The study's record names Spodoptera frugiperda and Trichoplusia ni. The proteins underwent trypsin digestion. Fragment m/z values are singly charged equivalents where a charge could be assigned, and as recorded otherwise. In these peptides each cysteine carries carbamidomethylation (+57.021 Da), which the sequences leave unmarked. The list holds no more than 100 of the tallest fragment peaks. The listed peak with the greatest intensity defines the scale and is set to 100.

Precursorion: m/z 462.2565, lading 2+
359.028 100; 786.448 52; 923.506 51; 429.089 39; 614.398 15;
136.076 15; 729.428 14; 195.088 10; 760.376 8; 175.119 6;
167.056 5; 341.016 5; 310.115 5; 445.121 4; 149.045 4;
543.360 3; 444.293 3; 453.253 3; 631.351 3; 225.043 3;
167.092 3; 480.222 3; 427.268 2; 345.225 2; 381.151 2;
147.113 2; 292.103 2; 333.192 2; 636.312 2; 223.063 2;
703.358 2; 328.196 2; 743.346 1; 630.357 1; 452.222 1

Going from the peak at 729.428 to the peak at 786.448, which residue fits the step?
The gap equals 57.020 and corresponds to glycine (G), which has a residue mass of 57.021.

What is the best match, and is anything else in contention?
HGDAVVGLR
How sure: firm
Next best: none in contention

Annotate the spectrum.
786.448 is y8, 923.506 is p, 614.398 is y6, 729.428 is y7, 195.088 is b2, 175.119 is y1, 310.115 is b3, 543.360 is y5, 444.293 is y4, 453.253 is p-H2O^2, 167.092 is a2, 480.222 is b5, 427.268 is y4-NH3, 345.225 is y3, 381.151 is b4, 292.103 is b3-H2O, 636.312 is b7, 328.196 is y3-NH3

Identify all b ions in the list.
b2, b3, b4, b5 and b7.

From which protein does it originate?
Dihydroorotate dehydrogenase (quinone), mitochondrial (LOC113497949, A0A7E5VZR1, Trichoplusia ni), residues 100 to 108.

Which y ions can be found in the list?
y1, y3, y4, y5, y6, y7 and y8.

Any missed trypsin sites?
It has none.